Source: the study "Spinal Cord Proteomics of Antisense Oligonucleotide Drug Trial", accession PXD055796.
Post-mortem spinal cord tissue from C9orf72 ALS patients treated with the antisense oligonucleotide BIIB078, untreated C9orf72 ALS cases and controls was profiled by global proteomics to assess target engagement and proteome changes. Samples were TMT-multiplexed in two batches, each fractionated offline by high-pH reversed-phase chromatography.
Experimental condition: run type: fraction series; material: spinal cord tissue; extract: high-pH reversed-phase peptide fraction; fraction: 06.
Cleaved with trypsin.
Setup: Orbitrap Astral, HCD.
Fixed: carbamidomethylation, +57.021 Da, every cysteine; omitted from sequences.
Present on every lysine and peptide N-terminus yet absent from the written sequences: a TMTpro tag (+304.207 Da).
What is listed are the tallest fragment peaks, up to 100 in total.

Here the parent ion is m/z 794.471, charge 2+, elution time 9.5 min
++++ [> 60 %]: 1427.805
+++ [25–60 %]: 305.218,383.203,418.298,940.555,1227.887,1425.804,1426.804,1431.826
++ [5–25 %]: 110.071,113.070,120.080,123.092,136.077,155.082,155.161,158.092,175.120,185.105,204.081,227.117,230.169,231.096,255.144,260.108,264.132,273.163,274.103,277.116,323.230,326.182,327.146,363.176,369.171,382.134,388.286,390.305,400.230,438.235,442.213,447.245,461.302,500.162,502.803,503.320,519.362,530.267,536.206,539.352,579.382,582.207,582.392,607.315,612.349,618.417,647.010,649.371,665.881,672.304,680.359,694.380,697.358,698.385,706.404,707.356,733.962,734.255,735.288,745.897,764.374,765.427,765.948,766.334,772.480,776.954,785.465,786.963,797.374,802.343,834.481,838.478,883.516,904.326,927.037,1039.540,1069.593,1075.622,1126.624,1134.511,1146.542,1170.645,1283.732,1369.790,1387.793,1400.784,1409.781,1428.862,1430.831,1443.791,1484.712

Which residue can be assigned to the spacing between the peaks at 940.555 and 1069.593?
A difference of 129.038 is observed; it matches glutamate (E), residue mass 129.043.

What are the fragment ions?
175.120 y1 +R; 400.230 y4 +GPA; 940.555 y10; 1069.593 y11 +E; 1170.645 y12 +T; 418.298 b1 +I; 834.481 b5; 1075.622 b8 +LGA; 158.092 y1-NH3; 326.182 y3-NH3; 383.203 y4-NH3; 390.305 a1; 785.465 prec-H2O²⁺

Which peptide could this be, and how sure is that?
ITEVSLGALGPAR [almost certain]

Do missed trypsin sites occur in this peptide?
No missed cleavages.

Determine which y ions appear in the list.
y1, y4, y10, y11 and y12.